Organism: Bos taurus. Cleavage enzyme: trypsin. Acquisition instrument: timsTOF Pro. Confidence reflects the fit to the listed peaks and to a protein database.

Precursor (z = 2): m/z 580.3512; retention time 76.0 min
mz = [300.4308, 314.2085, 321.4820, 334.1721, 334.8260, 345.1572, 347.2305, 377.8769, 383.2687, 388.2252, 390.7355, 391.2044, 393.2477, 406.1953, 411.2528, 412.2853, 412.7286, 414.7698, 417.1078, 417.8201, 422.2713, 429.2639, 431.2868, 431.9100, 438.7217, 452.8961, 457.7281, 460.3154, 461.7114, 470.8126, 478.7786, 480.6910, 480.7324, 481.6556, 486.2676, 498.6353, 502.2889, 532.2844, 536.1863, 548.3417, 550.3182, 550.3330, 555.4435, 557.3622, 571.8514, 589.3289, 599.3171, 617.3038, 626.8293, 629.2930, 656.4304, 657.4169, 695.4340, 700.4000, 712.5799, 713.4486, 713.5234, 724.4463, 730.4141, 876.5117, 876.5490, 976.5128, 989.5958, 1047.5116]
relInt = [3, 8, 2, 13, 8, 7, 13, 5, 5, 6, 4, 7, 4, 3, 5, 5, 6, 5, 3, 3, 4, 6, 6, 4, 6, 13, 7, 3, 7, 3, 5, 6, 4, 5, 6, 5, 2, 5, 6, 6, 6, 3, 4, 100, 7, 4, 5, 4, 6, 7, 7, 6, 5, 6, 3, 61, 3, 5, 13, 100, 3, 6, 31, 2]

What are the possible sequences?
GLLYGVPISLK
Assignment confidence: high

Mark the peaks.
int(LYG) (334.1721); y3 (347.2305); y4 (460.3154); b5-H2O (486.2676); y5 (557.3622); y6 (656.4304); y7-H2O (695.4340); b7 (700.4000); y7 (713.4486); y8 (876.5117); y9 (989.5958)

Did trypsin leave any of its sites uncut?
No.

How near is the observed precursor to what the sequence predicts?
The theoretical value, m/z 580.3579, yields a relative error of -11.5 ppm.